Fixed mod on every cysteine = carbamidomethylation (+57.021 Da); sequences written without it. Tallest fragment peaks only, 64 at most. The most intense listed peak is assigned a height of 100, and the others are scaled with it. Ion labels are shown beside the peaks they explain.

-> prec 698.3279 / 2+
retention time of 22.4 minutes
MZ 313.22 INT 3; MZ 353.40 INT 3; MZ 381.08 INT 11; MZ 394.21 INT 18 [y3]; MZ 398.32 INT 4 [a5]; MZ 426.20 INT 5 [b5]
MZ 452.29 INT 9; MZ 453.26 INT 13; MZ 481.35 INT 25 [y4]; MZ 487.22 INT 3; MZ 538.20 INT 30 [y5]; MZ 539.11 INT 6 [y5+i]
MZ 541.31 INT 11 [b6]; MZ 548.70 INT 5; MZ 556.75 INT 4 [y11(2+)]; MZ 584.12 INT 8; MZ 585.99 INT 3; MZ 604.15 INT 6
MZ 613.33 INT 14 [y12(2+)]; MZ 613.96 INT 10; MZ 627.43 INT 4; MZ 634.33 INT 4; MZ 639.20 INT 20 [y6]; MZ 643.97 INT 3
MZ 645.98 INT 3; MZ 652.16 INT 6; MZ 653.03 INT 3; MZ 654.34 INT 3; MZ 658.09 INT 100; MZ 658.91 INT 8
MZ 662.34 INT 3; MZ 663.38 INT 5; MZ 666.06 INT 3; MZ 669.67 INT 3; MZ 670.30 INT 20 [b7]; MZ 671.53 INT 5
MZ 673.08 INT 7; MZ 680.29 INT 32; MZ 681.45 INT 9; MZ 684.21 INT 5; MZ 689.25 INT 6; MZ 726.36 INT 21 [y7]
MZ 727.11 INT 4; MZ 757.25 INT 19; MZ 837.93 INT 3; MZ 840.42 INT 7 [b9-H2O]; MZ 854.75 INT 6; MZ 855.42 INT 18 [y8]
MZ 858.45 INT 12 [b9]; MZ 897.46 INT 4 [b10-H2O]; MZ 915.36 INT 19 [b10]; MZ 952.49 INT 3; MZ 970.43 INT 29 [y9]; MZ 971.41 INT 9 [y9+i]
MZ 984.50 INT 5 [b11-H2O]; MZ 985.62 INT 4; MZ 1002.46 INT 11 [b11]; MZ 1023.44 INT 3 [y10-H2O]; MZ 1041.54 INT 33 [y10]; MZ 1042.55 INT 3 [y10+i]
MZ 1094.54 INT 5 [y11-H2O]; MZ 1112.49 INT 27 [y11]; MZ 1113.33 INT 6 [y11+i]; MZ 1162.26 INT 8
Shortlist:
#1 GLLAADESTGSCSK - confident, 99%
Theoretical neutral mass: 1394.6348 Da | Share of listed intensity explained: 52% | Bond coverage: 10 of 13 | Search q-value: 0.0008 | Protein match: Fructose-bisphosphate aldolase, glycosomal (ALD, P07752) | Protein positions: 39-52

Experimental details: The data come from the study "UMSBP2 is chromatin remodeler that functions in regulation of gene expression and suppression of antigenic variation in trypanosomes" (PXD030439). The sample under study is from Trypanosoma brucei. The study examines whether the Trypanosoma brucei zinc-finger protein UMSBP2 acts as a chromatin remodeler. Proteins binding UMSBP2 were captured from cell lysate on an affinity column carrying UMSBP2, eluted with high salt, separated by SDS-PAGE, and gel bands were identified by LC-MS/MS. Recorded for this sample: material: cell lysate; treatment: affinity pull-down with TbUMSBP2 bait; extract: high-salt eluate, SDS-PAGE gel band, tryptic digest. Protein digestion was performed with trypsin. Spectra were recorded on LTQ Orbitrap using CID fragmentation. Fragment m/z values are accurate only to about 0.5.